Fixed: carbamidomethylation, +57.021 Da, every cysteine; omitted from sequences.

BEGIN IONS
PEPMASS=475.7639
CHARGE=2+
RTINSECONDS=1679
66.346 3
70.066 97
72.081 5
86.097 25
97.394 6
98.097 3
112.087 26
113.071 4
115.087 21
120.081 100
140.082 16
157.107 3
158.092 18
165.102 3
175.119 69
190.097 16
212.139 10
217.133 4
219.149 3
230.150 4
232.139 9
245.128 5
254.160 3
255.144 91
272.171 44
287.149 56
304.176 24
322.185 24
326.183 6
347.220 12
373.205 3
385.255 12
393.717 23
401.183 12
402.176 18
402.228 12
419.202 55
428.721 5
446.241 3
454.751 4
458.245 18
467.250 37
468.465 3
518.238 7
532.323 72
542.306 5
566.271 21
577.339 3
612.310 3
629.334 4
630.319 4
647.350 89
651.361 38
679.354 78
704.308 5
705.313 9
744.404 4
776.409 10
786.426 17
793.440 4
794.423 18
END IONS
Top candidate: FRDFLPR (99%)
PTMs: none; Theoretical neutral mass: 949.5134 Da; Mass error: -0.1 ppm; Share of listed intensity explained: 80%; Precursor neutral mass: 949.513 Da
Peak labels:
- 70.066: imm(P)
- 86.097: imm(L/I)
- 112.087: imm(R-NH3)
- 120.081: imm(F)
- 157.107: y(1)-H2O
- 158.092: y(1)-NH3
- 175.119: y(1)
- 254.160: y(2)-H2O
- 255.144: y(2)-NH3
- 272.171: y(2)
- 287.149: b(2)-NH3
- 304.176: b(2)
- 385.255: y(3)
- 393.717: y(6)-NH3 2+
- 402.176: b(3)-NH3
- 402.228: y(6) 2+
- 419.202: b(3)
- 467.250: precursor-NH3 2+
- 532.323: y(4)
- 566.271: b(4)
- 629.334: y(5)-H2O
- 630.319: y(5)-NH3
- 647.350: y(5)
- 651.361: a(5)
- 679.354: b(5)
- 776.409: b(6)
- 786.426: y(6)-NH3

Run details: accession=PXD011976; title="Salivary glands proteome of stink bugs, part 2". Species sampled: Nezara viridula. Sample details: material: salivary glands; sex and stage: mature female; extract: soluble protein extract, trypsin digest. The peptides result from digestion with trypsin. Run on Q Exactive Plus.